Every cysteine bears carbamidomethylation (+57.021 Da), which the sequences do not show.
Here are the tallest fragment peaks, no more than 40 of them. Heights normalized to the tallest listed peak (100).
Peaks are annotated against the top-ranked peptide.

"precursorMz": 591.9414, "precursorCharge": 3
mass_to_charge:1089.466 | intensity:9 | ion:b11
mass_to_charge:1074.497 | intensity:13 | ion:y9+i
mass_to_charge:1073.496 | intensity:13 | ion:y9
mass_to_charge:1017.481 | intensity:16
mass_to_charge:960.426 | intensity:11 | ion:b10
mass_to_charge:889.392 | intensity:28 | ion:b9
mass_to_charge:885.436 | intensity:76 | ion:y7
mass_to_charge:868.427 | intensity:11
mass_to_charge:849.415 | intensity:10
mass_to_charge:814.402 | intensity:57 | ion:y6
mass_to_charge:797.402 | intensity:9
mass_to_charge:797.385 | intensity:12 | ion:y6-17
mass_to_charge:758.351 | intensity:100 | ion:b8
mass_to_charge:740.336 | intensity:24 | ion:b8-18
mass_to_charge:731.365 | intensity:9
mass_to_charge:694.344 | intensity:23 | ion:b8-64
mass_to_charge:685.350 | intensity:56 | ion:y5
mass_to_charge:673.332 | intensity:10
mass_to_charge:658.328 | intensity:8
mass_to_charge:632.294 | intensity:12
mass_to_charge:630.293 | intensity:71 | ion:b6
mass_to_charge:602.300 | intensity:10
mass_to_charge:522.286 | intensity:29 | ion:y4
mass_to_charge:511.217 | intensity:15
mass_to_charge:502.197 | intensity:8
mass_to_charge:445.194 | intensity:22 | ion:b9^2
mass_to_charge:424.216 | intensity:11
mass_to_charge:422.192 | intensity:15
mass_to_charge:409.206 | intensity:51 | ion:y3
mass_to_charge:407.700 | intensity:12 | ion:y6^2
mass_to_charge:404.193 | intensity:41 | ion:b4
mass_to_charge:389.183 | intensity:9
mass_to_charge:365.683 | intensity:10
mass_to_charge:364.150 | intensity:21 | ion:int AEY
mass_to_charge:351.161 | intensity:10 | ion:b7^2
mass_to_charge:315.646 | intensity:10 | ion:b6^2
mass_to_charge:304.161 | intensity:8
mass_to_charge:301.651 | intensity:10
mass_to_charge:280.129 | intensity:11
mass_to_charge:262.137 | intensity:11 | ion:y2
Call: KM[Oxidation]GAPEAGMAEYLFDK
Estimated confidence: 99%
Runners-up: none found
Formula: C78H120N18O25S2
Intensity explained: 79%
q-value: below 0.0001
Protein's organism: Mus musculus
Precursor neutral mass: 1772.802 Da
Residues whose order the peaks leave open: K1-A4, P5-E6, D15-K16

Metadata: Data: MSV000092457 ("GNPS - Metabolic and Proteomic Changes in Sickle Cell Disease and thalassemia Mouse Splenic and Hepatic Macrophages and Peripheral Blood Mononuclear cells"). organism=Mus musculus. Sample details: material: spleen macrophages; health: beta-thalassemia; genotype: Hbbth3/+ (heterozygous beta1/beta2 globin deletion). Digestion protease: trypsin. Instrument used: timsTOF Pro 2.